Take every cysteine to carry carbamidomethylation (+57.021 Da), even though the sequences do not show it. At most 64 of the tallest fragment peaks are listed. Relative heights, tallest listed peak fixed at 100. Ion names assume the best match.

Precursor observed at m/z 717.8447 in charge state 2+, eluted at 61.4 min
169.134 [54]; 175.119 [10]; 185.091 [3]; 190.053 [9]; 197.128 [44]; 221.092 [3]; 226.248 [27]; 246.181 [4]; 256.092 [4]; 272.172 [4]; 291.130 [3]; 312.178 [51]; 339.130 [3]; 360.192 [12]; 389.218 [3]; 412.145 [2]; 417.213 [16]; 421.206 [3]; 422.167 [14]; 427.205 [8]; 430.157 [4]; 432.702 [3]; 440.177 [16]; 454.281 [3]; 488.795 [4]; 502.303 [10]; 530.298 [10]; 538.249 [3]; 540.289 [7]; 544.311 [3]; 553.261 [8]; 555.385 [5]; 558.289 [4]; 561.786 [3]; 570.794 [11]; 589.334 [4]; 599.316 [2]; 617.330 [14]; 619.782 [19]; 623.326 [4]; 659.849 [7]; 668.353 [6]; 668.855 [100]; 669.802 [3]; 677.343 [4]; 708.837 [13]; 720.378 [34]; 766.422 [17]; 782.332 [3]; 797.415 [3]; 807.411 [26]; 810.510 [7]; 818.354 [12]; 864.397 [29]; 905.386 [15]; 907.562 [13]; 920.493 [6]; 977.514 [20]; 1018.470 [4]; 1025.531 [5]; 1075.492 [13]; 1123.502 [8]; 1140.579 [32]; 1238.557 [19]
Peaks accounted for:
- y2 +VK, 246.181
- y5 +PIV, 555.385
- y8 +PSA, 810.510
- y9 +P, 907.562
- y9++, 454.281
- y10-H3PO4++, 488.795
- b5-H3PO4, 430.157
- b9-H3PO4, 782.332
- precursor-H3PO4++, 668.855
- precursor-H2O++, 708.837
Rank 1: SGSES(ph)PPSAPIVVK
Certainty: 90%
PTMs: phosphorylation on S5; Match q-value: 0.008; Observed mass: 1433.675 Da; Order taken from the database: S1-S5, P7-A9, P10-V12, V13-K14

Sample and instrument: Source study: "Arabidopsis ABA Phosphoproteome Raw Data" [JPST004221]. The sample was prepared from Arabidopsis thaliana. Conditions of this sample: strain: Col-0; genotype: wild type; material: root; treatment: abscisic acid (ABA); dose: 50 µM; time: 0 min; extract: phosphopeptide enrichment (HAMMOC). Enzymatic digestion was performed using trypsin. The instrument in this experiment was Q Exactive; ions were fragmented by HCD.